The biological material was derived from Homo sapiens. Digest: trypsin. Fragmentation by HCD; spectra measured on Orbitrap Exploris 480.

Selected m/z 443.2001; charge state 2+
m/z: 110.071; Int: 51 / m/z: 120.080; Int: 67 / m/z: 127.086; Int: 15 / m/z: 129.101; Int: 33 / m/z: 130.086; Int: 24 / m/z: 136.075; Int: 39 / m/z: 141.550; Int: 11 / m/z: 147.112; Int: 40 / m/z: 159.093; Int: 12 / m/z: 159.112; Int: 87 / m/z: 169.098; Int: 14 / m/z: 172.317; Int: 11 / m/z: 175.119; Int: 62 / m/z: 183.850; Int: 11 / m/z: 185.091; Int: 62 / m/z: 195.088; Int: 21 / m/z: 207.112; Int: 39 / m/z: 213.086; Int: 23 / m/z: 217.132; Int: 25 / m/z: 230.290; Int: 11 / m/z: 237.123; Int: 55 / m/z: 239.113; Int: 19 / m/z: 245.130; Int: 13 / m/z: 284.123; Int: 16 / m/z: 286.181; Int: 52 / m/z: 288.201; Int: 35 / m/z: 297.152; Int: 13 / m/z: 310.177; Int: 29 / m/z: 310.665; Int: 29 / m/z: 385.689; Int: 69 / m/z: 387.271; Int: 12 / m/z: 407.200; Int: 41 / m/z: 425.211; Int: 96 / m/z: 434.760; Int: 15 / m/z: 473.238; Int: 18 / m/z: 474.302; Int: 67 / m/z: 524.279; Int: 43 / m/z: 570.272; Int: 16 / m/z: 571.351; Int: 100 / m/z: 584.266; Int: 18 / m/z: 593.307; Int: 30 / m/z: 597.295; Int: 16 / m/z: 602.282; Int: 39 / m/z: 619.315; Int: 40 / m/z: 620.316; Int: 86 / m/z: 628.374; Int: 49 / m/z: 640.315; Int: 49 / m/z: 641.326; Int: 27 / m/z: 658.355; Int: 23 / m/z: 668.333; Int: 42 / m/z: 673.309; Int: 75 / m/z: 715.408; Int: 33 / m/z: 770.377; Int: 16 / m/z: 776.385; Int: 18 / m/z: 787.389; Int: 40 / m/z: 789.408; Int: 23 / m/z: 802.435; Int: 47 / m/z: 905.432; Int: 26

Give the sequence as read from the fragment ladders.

Precursor m/z 443.2001, charge 2+, neutral mass 884.386 Da.

Stepping through the y ions from the C-terminus, beginning from water plus a proton (19.018):
y1 147.112: +128.094 = K
y2 310.177: +163.065 = Y
y3 473.238: +163.061 = Y
y4 602.282: +129.044 = E
y6 770.377: +168.095 = a mass that would fit A + P
Delta mass, final y ion to intact peptide (MH+): 115.02 = D

Reading the b ions from the N-terminus, with a proton (1.007) as the start:
b2 213.086: +212.079 = a mass that would fit D + P
b3 284.123: +71.037 = A

Joining the ladders at b 213.086 and y 770.377: 97.06 = P

The peptide matched here is DPAEYYK; its mass is calculated as 884.392 Da.

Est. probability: 0.99
Explained peaks: 147.112 [y1 +K]; 310.177 [y2 +Y]; 473.238 [y3 +Y]; 602.282 [y4 +E]; 770.377 [y6 +PA]; 385.689 [y6++]; 213.086 [b2 +DP]; 284.123 [b3 +A]; 129.101 [y1-H2O]; 130.086 [y1-NH3]; 584.266 [y4-H2O]; 185.091 [a2]; 136.075 [Imm-Y]